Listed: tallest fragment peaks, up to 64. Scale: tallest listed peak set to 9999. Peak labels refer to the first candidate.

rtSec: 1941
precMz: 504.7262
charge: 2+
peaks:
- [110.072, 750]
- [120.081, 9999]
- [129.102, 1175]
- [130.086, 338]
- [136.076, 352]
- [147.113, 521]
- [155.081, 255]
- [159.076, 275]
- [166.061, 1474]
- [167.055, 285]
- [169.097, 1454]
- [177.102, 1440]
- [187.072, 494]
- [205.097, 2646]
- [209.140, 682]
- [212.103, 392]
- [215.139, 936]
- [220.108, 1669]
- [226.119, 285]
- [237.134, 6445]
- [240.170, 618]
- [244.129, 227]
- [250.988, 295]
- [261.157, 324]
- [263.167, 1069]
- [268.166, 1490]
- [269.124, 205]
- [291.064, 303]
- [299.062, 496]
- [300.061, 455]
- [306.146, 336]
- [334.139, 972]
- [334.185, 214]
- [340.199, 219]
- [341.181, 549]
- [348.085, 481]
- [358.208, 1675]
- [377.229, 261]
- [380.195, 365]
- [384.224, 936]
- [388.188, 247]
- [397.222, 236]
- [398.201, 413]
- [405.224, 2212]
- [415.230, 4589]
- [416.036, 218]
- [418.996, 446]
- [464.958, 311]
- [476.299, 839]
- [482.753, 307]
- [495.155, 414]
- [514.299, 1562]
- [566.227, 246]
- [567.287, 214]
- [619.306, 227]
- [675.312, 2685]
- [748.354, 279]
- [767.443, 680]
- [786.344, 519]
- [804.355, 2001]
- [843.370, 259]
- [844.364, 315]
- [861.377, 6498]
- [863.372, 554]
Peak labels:
- y1 +K, 147.113
- y6, 675.312
- y7 +E, 804.355
- y8 +G, 861.377
- b2 +FG, 205.097
- b3 +E, 334.139
- y1-18, 129.102
- y1-17, 130.086
- y2-18, 244.129
- y3-18, 341.181
- y4-18, 398.201
- y7-18, 786.344
- y8-18, 843.370
- a2, 177.102
- a3, 306.146
- internal GP, 155.081
- internal GE-28, 159.076
- internal GE, 187.072
- F immonium, 120.081
Best match: FGEC(+57.02)VGPN(+0.98)K
Confidence in the match: high, 98%
Chemical formula: C43H65N11O15S; Calculated monoisotopic mass: 1007.4382 Da; Error: -0.4 ppm; Cleavages seen: 4 of 8; Stretches of unproven order: C4-N8

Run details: The analysed material came from Homo sapiens. The enzyme used for digestion was trypsin. Fragmentation was done with HCD.